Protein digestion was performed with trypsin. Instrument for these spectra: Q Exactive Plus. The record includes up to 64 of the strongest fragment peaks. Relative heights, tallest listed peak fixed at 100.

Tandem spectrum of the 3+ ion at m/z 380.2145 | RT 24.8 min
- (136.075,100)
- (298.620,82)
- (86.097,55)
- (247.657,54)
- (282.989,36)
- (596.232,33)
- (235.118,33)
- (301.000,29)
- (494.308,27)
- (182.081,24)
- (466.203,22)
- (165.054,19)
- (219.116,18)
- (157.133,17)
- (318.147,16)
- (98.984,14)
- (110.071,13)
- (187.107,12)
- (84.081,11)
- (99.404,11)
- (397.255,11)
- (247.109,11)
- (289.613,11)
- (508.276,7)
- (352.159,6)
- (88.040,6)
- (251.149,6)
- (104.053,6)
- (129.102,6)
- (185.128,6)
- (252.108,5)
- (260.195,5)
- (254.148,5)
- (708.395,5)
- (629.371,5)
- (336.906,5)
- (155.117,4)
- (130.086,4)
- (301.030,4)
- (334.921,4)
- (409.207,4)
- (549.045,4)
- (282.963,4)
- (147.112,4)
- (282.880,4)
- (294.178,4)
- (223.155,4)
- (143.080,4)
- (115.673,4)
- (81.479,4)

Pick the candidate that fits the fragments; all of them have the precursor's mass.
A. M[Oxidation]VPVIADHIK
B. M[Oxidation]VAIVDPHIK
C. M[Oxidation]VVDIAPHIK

B
Matched fragment ions of the b and y series: 4 for A, 8 for B and 6 for C.

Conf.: 0.99
Fragment ions:
147.11 y1
260.20 y2
397.26 y3
494.31 y4
247.66 y4++
708.40 y6
247.11 b2
318.15 b3
129.10 y1-H2O
130.09 y1-NH3
254.15 b3-CH4SO
219.12 a2
84.08 imm K-NH3
86.10 imm L/I
88.04 imm D
104.05 imm M
110.07 imm H